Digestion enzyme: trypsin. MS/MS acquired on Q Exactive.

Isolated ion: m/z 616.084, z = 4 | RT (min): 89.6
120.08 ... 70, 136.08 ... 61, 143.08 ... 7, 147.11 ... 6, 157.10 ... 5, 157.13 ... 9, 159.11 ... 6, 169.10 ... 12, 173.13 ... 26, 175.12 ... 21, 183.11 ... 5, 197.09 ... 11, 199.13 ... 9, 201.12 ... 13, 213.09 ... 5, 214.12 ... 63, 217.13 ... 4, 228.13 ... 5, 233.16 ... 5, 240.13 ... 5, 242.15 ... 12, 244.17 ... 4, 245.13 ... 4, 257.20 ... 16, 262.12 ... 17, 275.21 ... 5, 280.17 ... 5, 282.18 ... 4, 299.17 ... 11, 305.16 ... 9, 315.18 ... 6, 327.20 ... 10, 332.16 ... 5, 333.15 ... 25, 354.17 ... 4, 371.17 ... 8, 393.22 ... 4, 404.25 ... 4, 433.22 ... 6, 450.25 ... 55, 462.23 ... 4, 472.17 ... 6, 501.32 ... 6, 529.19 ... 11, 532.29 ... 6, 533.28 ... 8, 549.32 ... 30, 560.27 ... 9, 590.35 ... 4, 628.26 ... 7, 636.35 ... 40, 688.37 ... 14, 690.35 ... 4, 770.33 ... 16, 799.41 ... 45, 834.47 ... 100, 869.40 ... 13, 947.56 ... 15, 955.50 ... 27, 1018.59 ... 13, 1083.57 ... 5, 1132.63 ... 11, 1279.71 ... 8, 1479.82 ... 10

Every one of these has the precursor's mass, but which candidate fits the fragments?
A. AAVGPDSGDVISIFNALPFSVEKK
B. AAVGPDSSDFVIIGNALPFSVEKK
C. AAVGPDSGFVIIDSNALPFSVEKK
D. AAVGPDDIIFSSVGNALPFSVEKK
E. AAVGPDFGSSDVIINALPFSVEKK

Choice A (AAVGPDSGDVISIFNALPFSVEKK).

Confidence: 99%
Labelled peaks: y1 = 147.11; y2 = 275.21; y3 = 404.25; y5 = 590.35; y7 = 834.47; y8 = 947.56; y9 = 1018.59; y10 = 1132.63; y11 = 1279.71; y13 = 1479.82; b2 = 143.08; b3 = 242.15; b4 = 299.17; b9 = 770.33; b10 = 869.40; y2-18 = 257.20; AVG internal = 228.13; ALP internal = 282.18; PFS internal = 332.16; FNA internal = 333.15; SIFN internal = 462.23; PDSGD internal = 472.17; PFSVE internal = 560.27